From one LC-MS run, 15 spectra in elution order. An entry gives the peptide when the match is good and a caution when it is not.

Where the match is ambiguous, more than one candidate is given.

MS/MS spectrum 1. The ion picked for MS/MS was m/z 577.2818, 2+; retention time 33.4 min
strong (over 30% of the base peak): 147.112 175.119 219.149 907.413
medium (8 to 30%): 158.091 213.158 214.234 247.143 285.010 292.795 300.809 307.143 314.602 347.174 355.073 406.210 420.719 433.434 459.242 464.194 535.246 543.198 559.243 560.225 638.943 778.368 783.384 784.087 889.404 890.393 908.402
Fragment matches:
147.11 y1 +K
307.14 y2 +C(+57.02)
406.21 y3 +V
778.37 y6 +DKE
907.41 y7 +E
247.14 b2 +FV
889.40 y7-H2O
890.39 y7-NH3
219.15 a2
ID: FVEDKEVC(+57.02)K (99%)
Modified residues: carbamidomethylation on C8
Formula: C50H80N12O17S
Calculated monoisotopic mass: 1152.5485 Da
Precursor error: +0.5 ppm
Bond coverage: 5 of 8
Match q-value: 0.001
Cleavage: one end was not made by the enzyme

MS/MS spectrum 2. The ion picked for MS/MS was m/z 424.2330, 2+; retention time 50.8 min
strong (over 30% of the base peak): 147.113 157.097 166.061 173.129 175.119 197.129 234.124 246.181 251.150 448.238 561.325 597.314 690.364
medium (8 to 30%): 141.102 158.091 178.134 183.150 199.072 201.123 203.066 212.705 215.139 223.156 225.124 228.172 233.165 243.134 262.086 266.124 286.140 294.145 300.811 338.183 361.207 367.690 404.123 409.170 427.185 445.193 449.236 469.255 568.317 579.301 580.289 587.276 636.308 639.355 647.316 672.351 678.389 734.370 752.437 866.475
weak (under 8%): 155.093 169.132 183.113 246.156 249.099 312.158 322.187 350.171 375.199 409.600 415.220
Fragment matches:
147.11 y1 +K
246.18 y2 +V
361.21 y3 +D
448.24 y4 +S
561.33 y5 +L
690.36 y6 +E
157.10 b2 +GV
286.14 b3 +E
228.17 y2-H2O
672.35 y6-H2O
415.22 precursor-NH3++
445.19 int. ELSD
ID: GVELSDVK picked at isotope +1 (99%)
Modified residues: none
Formula: C36H63N9O14
Calculated monoisotopic mass: 845.4494 Da
Bond coverage: 6 of 7
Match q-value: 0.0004

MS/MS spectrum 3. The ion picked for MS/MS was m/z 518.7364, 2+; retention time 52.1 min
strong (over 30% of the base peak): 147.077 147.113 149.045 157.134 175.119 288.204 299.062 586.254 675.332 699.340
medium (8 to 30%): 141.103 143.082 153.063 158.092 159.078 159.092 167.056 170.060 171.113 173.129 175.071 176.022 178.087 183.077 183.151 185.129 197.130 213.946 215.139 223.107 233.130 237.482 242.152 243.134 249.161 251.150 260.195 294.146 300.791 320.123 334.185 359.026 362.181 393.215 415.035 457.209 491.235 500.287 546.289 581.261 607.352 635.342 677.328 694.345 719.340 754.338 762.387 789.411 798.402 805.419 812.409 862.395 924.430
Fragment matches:
147.11 y1 +K
294.15 y2 +M(+15.99)
457.21 y3 +Y
586.25 y4 +E
699.34 y5 +L
862.40 y6 +Y
175.07 b2 +SS
393.22 y3-CH4SO
635.34 y5-CH4SO
798.40 y6-CH4SO
320.12 b3-H2O
147.08 a2
ID: SSYLEYM(+15.99)K (99%)
Modified residues: oxidation on M7
Formula: C46H69N9O16S
Calculated monoisotopic mass: 1035.4583 Da
Precursor error: -0.0 ppm
Bond coverage: 6 of 7
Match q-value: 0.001
Cleavage: one end was not made by the enzyme

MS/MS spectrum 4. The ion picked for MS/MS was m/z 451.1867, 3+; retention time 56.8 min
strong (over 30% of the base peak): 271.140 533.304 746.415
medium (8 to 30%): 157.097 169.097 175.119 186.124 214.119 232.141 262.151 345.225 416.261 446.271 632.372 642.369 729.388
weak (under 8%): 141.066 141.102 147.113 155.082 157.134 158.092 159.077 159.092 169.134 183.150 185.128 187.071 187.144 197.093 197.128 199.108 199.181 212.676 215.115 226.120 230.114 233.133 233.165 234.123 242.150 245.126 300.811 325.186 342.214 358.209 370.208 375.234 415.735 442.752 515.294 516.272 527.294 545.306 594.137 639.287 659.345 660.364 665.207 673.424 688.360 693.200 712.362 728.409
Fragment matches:
175.12 y1 +R
232.14 y2 +G
345.23 y3 +L
416.26 y4 +A
545.31 y5 +E
659.35 y7 +GG
214.12 b2 +VN
594.14 b5 +PD(+52.91)D
693.20 b6 +V
158.09 y1-NH3
215.12 y2-NH3
527.29 y5-H2O
197.09 b2-NH3
186.12 a2
665.21 a6
242.15 int. ALG
ID: VNPDDVGGEALGR with an iron(III) ion in place of three protons (+52.911 Da) (unlocalised) (90%)

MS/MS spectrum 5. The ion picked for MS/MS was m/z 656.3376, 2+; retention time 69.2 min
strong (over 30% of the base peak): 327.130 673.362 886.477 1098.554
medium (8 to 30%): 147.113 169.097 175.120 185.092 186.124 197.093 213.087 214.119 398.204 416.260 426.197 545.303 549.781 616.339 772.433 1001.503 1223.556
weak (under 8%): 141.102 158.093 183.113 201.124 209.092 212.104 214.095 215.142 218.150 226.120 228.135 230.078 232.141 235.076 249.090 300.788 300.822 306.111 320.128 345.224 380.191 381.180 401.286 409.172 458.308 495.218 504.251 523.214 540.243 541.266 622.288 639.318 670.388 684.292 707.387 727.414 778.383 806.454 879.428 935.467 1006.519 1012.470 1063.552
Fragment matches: none
ID: no peptide assigned

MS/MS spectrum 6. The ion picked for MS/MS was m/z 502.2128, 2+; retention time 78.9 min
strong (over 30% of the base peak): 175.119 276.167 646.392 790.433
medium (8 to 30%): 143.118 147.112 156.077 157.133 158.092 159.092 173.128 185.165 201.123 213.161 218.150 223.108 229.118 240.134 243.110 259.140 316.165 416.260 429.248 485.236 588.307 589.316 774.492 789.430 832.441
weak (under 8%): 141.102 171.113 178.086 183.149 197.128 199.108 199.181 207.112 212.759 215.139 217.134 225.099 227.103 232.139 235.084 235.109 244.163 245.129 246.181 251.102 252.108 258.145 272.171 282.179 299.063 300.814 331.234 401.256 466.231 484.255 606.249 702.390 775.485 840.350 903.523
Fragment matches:
156.08 y1 +H
243.11 y2 +S
606.25 y5 +DTF
840.35 y7 +SF
251.10 b2 +YS
225.10 y2-H2O
223.11 a2
ID: YSFDTFSH (80%)

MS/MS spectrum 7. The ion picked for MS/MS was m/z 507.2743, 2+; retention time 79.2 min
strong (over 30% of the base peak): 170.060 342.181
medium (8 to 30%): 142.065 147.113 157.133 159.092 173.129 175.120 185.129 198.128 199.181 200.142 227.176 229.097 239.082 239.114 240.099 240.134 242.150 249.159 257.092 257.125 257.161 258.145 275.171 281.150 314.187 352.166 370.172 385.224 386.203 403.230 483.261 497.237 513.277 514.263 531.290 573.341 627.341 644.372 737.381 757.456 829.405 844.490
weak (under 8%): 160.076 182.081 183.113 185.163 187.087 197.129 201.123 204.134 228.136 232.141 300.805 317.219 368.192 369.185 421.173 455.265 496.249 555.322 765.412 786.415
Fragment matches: none
ID: unidentified

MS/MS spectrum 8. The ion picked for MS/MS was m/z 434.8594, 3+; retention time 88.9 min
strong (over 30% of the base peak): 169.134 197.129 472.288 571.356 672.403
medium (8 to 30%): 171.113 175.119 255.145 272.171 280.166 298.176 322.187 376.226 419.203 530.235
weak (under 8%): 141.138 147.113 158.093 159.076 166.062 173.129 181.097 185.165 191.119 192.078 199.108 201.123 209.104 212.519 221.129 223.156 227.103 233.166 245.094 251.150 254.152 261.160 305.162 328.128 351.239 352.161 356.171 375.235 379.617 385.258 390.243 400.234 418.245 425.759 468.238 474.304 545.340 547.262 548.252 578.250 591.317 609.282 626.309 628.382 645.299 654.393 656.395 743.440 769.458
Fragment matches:
175.12 y1 +R
375.24 y3 +LS
474.30 y4 +V
545.34 y5 +A
578.25 y11++
158.09 y1-NH3
191.12 a2
ID: FADGDVDAVLSR, carrying a calcium ion in place of two protons (+37.947 Da) at an undetermined site (40%)

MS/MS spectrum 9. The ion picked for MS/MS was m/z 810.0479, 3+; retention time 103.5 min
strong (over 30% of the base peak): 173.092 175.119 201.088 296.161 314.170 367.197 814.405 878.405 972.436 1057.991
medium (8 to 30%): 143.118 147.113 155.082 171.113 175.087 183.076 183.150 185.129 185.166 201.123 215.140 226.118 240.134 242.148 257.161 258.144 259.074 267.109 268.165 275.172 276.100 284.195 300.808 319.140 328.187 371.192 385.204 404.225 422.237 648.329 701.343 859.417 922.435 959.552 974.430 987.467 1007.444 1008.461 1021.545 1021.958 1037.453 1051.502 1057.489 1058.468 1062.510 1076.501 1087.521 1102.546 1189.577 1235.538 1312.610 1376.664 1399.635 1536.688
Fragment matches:
147.11 y1 +K
275.17 y2 +Q
422.24 y3 +F
922.44 y7
1037.45 y8 +D
1312.61 y10 +FK
1399.64 y11 +S
1536.69 y12 +H
972.44 y15++ +FME
1021.96 y16++ +V
1057.49 y17++ +A
201.09 b2 +EA
314.17 b3 +I
385.20 b4 +A
257.16 y2-H2O
258.14 y2-NH3
404.23 y3-H2O
183.08 b2-H2O
296.16 b3-H2O
367.20 b4-H2O
173.09 a2
143.12 int. AV-CO
171.11 int. AV
185.13 int. AI
267.11 int. EH
284.20 int. IAV
1057.99 y17++ isotope
ID: EAIAVFMEHSFKDENQEFQK picked at isotope +1 (99%)
Modified residues: none
Formula: C108H159N27O35S
Calculated monoisotopic mass: 2426.1213 Da
Bond coverage: 12 of 19
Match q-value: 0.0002

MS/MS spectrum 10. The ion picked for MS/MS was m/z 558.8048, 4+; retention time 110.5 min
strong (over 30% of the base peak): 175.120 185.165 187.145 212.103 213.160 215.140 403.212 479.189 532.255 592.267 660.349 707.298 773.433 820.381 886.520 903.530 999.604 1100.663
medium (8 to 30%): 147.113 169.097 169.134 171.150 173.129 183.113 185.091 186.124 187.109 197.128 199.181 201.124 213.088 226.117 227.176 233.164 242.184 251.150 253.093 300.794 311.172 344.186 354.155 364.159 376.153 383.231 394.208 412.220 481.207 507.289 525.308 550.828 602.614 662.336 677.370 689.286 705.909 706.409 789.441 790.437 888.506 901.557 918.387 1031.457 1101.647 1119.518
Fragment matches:
175.12 y1 +R
403.21 y3 +PM
532.26 y4 +E
660.35 y5 +K
773.43 y6 +L
886.52 y7 +I
999.60 y8 +I
1100.66 y9 +T
550.83 y9++
705.91 y12++ +PNV
592.27 b5
820.38 b7 +LD
311.17 int. PNV
364.16 int. PEH
412.22 int. PNVT
479.19 int. PEHD
481.21 int. HDLD
707.30 int. PEHDLD
706.41 y12++ isotope
ID: IPEHDLDPNVTIILKEPMR picked at isotope +2 (95%)
Modified residues: none
Formula: C99H164N26O30S
Calculated monoisotopic mass: 2229.1827 Da
Bond coverage: 10 of 18
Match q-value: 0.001

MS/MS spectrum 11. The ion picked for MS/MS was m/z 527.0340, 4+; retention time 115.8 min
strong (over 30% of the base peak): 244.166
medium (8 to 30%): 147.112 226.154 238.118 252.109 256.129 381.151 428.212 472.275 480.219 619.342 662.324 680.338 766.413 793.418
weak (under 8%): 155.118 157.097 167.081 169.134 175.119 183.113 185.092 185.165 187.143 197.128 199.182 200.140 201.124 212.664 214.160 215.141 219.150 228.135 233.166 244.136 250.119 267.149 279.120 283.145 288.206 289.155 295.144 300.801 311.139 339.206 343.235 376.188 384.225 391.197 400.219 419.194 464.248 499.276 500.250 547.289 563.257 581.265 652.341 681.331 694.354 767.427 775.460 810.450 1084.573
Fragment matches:
147.11 y1 +K
244.17 y2 +P
472.28 y4 +LD
619.34 y5 +F
766.41 y6 +F
252.11 b2 +(+57.02)-GH
381.15 b3 +E
480.22 b4 +V
581.27 b5 +T
680.34 b6 +V
793.42 b7 +L
226.15 y2-H2O
563.26 b5-H2O
662.32 b6-H2O
652.34 a6
157.10 int. PS-CO
167.08 int. PS-H2O
183.11 int. VT-H2O
185.09 int. PS
201.12 int. VT
238.12 int. PSA-H2O
256.13 int. PSA
267.15 int. FF-CO
283.15 int. YF-CO
295.14 int. FF
311.14 int. YF
376.19 int. FLD
384.23 int. KPSA
419.19 int. PSAY
ID: (+57.02)-GHEVTVLKPSAYFFLDPK (50%); GH(+57.02)EVTVLKPSAYFFLDPK (25%)
Localization is not certain.

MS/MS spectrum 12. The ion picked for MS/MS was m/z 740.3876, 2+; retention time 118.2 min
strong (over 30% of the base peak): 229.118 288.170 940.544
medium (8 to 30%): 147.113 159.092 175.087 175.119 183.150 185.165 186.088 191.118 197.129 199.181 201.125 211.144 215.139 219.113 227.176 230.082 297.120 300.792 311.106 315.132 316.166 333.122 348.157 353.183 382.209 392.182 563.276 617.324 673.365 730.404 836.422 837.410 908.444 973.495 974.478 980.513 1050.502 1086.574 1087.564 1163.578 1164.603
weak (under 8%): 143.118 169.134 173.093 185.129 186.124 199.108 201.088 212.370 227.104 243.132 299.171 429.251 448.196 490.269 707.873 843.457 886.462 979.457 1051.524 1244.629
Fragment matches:
175.12 y1 +R
617.32 y5
730.40 y6 +L
940.54 y8 +PL
1087.56 y9 +M(+15.99)
229.12 b2 +VE
392.18 b3 +Y
201.13 a2
ID: VEYM(+15.99)PLLEEALR picked at isotope +1 (99%)
Modified residues: oxidation on M4
Formula: C66H107N15O21S
Calculated monoisotopic mass: 1477.7487 Da
Bond coverage: 6 of 11
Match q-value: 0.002

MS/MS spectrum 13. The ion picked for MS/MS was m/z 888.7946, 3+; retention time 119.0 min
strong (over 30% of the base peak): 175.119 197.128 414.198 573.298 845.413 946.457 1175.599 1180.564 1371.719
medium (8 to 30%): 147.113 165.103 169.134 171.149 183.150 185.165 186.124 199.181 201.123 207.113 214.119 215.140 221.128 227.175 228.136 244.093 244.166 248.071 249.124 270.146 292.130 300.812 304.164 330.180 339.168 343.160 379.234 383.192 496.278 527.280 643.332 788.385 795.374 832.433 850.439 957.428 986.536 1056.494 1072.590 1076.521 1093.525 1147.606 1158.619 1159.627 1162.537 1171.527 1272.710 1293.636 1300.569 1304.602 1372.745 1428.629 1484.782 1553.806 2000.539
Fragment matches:
175.12 y1 +R
304.16 y2 +E
573.30 y5 +PTA
788.39 y7 +SQ
845.41 y8 +G
946.46 y9 +T
1093.53 y10 +F
1180.56 y11 +S
1293.64 y12 +I
214.12 b2 +(+57.02)-VG
343.16 b3 +E
414.20 b4 +A
527.28 b5 +L
850.44 b8 +VSH
1076.52 b10 +PE
1175.60 b11 +V
1371.72 b13 +PV
1162.54 y11-H2O
832.43 b8-H2O
1553.81 b15-H2O
186.12 a2
1147.61 a11
169.13 int. VP-CO
197.13 int. VP
201.12 int. IS
221.13 int. FT-CO
249.12 int. FT
270.15 int. PTA
ID: (+57.02)-VGEALVSHPEVPVISFTGSQPTAER (60%)

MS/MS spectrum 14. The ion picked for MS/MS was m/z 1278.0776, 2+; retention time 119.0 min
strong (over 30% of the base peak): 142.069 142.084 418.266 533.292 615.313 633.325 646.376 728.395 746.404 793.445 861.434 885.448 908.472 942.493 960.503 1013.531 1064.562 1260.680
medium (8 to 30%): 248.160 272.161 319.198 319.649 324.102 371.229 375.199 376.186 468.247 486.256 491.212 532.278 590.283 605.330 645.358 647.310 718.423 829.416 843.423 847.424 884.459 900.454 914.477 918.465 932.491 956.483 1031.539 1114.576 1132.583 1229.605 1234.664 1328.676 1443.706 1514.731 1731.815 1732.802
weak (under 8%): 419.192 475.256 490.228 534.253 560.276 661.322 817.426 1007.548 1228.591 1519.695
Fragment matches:
375.20 y3 +AER
490.23 y4 +N(+0.98)
885.45 y8
956.48 y9 +A
1229.61 y11 +C(+57.02)L
615.31 y11++
1328.68 y12 +V
1443.71 y13 +D
1514.73 y14 +A
1732.80 y16 +SM
324.10 b2 +YC(+57.02)
ID: YC(+57.02)VGDEVSMADVC(+57.02)LAPQVAN(+0.98)AER (35%); YC(+57.02)VGDEVSMADVC(+57.02)LAPQ(+0.98)VANAER (10%)

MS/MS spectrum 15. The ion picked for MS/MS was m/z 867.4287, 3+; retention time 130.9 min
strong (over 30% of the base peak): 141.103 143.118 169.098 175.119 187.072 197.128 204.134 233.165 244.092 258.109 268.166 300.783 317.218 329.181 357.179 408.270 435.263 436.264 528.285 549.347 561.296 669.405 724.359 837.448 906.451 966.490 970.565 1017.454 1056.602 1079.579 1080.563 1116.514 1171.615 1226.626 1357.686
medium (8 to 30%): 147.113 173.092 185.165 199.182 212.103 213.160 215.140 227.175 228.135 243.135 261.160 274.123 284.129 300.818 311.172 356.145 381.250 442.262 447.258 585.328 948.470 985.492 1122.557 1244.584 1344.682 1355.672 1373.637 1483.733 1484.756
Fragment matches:
175.12 y1 +R
669.41 y7
1056.60 y10 +C(+57.02)VK
1171.62 y11 +D
1357.69 y12 +W
906.45 y16++
985.49 y18++ +GT
187.07 b2 +GE
244.09 b3 +G
357.18 b4 +I
948.47 y17-NH3++
329.18 a4
228.14 int. VAG
268.17 int. PVA
356.15 int. PEE
ID: GEGILC(+57.02)GTPEEVWDC(+57.02)VKPVAGGLR picked at isotope +1 (90%)
Modified residues: carbamidomethylation on C6 and carbamidomethylation on C15
Formula: C112H179N31O36S2
Calculated monoisotopic mass: 2598.2570 Da
Bond coverage: 10 of 23
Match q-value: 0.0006

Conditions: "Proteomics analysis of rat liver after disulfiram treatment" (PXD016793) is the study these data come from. The analysed material came from Rattus norvegicus. Liver homogenized in sodium deoxycholate buffer, reduced/alkylated (TCEP, chloroacetamide), trypsin digested, SDB-RPS StageTip cleanup; nanoLC C18 120 min gradient, Q Exactive HF-X DDA top20 HCD positive mode; MaxQuant LFQ. Digestion was done with trypsin. Fragment ions were generated by HCD.